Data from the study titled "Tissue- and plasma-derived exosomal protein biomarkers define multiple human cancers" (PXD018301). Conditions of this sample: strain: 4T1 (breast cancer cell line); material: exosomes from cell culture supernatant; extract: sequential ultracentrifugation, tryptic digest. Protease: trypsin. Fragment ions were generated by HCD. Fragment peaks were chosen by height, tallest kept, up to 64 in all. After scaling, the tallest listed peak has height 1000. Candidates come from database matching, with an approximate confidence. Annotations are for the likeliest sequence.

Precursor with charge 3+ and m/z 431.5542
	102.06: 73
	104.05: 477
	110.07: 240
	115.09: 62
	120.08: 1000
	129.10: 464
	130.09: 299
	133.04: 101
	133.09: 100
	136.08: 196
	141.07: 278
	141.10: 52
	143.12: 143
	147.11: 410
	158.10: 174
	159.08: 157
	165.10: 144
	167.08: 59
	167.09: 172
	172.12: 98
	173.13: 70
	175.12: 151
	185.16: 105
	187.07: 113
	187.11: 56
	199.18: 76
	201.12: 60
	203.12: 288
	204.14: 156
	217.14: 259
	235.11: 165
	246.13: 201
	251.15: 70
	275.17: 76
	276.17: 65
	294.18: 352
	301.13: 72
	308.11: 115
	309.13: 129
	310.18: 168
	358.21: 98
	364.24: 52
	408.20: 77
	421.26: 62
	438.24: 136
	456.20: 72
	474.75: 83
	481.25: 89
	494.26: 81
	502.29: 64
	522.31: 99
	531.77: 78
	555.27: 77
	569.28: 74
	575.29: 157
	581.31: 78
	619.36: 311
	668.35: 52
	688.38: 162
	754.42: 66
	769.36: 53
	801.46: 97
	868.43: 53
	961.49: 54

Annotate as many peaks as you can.
102.06 = Imm-E; 104.05 = Imm-M; 110.07 = Imm-H; 120.08 = Imm-F; 129.10 = y1-H2O; 130.09 = y1-NH3; 147.11 = y1; 203.12 = a2; 276.17 = y2-H2O; 294.18 = y2; 408.20 = internal VNH[Carbamidomethyl]; 456.20 = internal NH[Carbamidomethyl]F; 474.75 = y7++; 494.26 = y4; 531.77 = y8++; 555.27 = internal VNH[Carbamidomethyl]F; 581.31 = y9++; 754.42 = y6

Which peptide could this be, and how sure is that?
MVNH[Carbamidomethyl]FIAEFK
Confidence: high
Other possibilities: none